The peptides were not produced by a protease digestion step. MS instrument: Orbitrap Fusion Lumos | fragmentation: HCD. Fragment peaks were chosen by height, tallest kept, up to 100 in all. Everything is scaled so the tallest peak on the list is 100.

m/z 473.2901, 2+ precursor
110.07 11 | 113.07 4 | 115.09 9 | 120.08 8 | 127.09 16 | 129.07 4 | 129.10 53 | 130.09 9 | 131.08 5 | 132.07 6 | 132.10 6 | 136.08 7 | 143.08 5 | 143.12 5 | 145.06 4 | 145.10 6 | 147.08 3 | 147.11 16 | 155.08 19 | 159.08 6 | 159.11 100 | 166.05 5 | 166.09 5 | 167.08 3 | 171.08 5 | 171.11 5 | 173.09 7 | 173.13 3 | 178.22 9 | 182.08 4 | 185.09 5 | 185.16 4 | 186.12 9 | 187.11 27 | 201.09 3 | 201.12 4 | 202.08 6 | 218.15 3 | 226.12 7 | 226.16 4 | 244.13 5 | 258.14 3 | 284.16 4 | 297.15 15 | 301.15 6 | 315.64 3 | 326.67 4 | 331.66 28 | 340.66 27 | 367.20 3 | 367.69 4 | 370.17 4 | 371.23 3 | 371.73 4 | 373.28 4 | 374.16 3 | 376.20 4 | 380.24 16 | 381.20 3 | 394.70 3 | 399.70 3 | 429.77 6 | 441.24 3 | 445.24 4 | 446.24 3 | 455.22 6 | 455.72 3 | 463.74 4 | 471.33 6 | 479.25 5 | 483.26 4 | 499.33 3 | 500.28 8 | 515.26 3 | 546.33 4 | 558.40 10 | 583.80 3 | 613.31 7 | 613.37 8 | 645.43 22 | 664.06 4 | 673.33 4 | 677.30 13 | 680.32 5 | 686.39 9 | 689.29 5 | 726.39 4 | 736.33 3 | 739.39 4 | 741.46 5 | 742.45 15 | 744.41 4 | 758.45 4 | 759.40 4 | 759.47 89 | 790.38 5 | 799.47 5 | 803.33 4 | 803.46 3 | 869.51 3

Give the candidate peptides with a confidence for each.
SVNSGKLLK 99%

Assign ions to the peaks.
159.11	a2
759.47	y7
129.10	y1-H2O
187.11	b2
645.43	y6
147.11	y1
380.24	y7 2+
742.45	y7-NH3
558.40	y5
686.39	b7
130.09	y1-NH3
301.15	b3
429.77	y8 2+
741.46	y7-H2O
799.47	b8
370.17	b4-H2O
371.73	y7-NH3 2+
373.28	y3
371.23	y7-H2O 2+

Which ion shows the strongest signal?
Ion: a2. m/z: 159.11. Corresponds to the first 2 residues (SV), charge 1+, minus CO.

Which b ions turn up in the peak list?
b2, b3, b7 and b8.

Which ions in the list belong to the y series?
y1, y3, y5, y6, y7 and y8.